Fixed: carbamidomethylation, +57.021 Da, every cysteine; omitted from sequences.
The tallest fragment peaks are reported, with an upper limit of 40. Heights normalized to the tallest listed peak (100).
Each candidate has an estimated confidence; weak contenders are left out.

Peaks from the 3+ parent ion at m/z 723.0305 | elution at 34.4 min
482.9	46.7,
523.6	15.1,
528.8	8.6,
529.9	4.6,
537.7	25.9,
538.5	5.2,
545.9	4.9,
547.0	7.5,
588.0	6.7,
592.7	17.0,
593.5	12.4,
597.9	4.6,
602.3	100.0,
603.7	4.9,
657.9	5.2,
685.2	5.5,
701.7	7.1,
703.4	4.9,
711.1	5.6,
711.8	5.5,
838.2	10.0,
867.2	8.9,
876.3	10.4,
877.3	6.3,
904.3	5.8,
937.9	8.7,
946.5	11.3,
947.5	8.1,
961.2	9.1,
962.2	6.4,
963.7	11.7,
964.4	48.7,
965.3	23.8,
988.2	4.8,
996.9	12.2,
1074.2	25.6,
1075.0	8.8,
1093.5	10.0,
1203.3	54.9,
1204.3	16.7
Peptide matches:
1. M(ox)QTLREEGIEPFQNGFVR - 0.99
Calculated mass: 2166.0528 Da | Error: +7.8 ppm | Intensity explained: 73% | Backbone bonds with an ion: 7 of 17 | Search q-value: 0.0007 | From protein: Lysine--tRNA ligase (lysS, A0A2T5IPC8) | Position in protein: 21-38 | Neutral mass: 2166.070 Da
What each peak is:
y8²⁺ 482.9
b9-H2O²⁺ 528.8
b9²⁺ 537.7
y9²⁺ 547.0
b10²⁺ 602.3
y10²⁺ 603.7
y7 867.2
a7 876.3
b7 904.3
y16²⁺ 946.5
b8 961.2
b8+i 962.2
y8 964.4
y8+i 965.3
b17²⁺ 996.9
b9 1074.2
y9 1093.5
b10 1203.3
b10+i 1204.3

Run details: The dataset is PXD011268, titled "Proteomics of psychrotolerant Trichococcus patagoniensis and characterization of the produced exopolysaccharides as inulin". Sampled organism(s): Trichococcus patagoniensis. Sample details: strain: DSM 18806T; material: cells; treatment: growth at 0 °C; extract: French press lysate, in-gel tryptic digest; fraction: gel slice b. Cleavage enzyme: trypsin. The mass spectrometer used was LTQ Orbitrap, with CID as the fragmentation method. Fragments were measured at unit resolution, so match them within 0.5 m/z.